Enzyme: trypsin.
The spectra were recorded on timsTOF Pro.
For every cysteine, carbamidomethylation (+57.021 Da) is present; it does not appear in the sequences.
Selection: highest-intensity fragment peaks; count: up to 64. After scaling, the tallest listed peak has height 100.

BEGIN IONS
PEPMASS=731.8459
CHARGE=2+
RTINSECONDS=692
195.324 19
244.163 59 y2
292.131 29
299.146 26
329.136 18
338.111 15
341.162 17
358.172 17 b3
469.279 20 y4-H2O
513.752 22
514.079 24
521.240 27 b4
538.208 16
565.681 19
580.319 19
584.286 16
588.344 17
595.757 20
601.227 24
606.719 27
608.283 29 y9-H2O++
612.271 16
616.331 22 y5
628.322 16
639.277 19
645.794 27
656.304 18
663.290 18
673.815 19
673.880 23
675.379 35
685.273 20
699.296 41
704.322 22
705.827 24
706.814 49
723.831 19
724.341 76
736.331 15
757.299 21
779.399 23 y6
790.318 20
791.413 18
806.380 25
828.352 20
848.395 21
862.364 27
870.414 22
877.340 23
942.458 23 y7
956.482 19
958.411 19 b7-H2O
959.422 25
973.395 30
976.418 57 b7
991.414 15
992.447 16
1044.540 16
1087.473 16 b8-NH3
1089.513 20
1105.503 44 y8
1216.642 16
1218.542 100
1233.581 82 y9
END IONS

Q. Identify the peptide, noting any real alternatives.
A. TQQYYYEKDPK
Estimated confidence: 0.99

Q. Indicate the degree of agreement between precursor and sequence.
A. Theoretical m/z = 731.8461, thus error = -0.2 ppm.

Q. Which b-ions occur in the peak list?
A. b3, b4 and b7.

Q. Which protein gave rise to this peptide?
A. Alpha-1,4 glucan phosphorylase (EOD39_7212, A0A662YX48, Acipenser ruthenus), residues 426 to 436 (other genes whose proteins hold it: 55).